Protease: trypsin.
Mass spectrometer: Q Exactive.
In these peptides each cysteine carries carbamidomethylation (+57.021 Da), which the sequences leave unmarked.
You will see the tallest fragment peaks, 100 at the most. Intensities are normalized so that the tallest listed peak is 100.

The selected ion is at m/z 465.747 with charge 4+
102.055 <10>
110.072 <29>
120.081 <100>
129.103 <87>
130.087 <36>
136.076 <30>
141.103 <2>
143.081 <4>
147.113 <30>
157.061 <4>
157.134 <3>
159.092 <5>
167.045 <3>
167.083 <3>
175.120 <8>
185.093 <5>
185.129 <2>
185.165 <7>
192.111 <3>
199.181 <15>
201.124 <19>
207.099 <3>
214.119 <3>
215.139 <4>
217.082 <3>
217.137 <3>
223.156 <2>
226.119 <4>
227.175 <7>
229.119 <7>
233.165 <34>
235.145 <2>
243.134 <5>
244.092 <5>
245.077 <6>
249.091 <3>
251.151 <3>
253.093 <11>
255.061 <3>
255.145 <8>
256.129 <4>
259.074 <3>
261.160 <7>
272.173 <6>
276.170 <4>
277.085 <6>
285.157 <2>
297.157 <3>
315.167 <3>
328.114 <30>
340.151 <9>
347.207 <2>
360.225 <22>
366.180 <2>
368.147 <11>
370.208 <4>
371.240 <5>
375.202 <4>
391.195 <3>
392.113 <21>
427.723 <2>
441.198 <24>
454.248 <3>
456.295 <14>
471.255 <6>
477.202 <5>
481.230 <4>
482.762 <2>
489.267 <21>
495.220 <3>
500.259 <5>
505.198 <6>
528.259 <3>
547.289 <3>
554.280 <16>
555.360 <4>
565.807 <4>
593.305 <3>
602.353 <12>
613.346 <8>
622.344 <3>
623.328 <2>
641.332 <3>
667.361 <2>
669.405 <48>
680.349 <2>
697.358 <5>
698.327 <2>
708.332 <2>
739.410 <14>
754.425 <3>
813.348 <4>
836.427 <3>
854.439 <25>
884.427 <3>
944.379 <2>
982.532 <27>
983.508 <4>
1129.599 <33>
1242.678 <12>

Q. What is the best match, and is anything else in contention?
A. M(+15.99)EDILLFKDHLEGGVK [99%]

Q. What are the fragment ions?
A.
- y1 +K, 147.113
- y4 +GGV, 360.225
- y5 +E, 489.267
- y6 +L, 602.353
- y7 +H, 739.410
- y7^2, 370.208
- y8 +D, 854.439
- y8^2, 427.723
- y9 +K, 982.532
- y10 +F, 1129.599
- y11 +L, 1242.678
- b2 +M(+15.99)E, 277.085
- b3 +D, 392.113
- b4 +I, 505.198
- y1-H2O, 129.103
- y1-NH3, 130.087
- y5-H2O, 471.255
- y8-H2O, 836.427
- y9-H2O^2, 482.762
- b2-H2O, 259.074
- b3-CH4SO, 328.114
- b4-CH4SO, 441.198
- b5-CH4SO, 554.280
- a2, 249.091
- a4, 477.202
- int(IL-CO), 199.181
- int(DI-CO), 201.124
- int(GGV), 214.119
- int(LE-CO), 215.139
- int(ED-CO), 217.082
- int(HL-CO), 223.156
- int(IL), 227.175
- int(DI), 229.119
- int(LE), 243.134
- int(EGG), 244.092
- int(ED), 245.077
- int(HL), 251.151
- int(DH), 253.093
- int(FK), 276.170
- int(DHL), 366.180
- int(FKD), 391.195
- int(DHLE), 495.220
- int(FKDH), 528.259
- immonium E, 102.055
- immonium H, 110.072
- immonium F, 120.081
Likely co-fragmented peptide: FINVALPR (2+, m/z 465.28): y1 175.120, b2 261.160, y2 272.173, b3 375.202, y4 456.295, y5 555.360, y6 669.405